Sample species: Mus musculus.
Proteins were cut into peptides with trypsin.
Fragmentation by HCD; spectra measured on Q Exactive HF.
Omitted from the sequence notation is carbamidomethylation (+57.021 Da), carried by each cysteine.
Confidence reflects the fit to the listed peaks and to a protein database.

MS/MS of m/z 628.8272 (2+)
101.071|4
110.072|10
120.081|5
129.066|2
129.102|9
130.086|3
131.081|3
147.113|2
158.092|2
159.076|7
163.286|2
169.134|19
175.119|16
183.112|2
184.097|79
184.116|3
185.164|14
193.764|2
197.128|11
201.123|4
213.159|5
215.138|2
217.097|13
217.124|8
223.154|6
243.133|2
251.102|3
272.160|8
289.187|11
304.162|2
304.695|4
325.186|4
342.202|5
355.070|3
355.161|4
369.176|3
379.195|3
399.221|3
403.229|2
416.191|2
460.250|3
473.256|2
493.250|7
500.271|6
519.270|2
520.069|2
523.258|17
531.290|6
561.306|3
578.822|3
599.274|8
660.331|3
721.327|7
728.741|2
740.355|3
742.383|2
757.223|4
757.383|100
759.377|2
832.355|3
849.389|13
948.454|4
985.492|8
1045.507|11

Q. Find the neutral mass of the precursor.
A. 1255.640 Da, obtained as 2 × (m/z − 1.00728).

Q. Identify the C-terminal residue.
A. The residue is arginine (R).

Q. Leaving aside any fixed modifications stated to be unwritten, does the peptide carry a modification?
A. Yes, the peptide carries succinylation on K4.

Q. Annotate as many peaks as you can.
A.
ion	m/z
y1	175.119
y2	304.162
y3	403.229
y4	531.290
y5	660.331
y6	757.383
y6 2+	379.195
y7	985.492
y7 2+	493.250
b2	159.076
b3	272.160
b4	500.271
y1-NH3	158.092
y6-NH3	740.355
a2	131.081
int(PEQ)	355.161
int(GLK(+100.02))	399.221
imm Q	101.071

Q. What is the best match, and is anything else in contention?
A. TGLK(+100.02)PEQVER
Estimated probability: 0.90
Other contenders: none

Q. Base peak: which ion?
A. m/z 757.383 is identified as y6, representing the last 6 residues (PEQVER), charge 1+.

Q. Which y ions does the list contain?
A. y1, y2, y3, y4, y5, y6 and y7.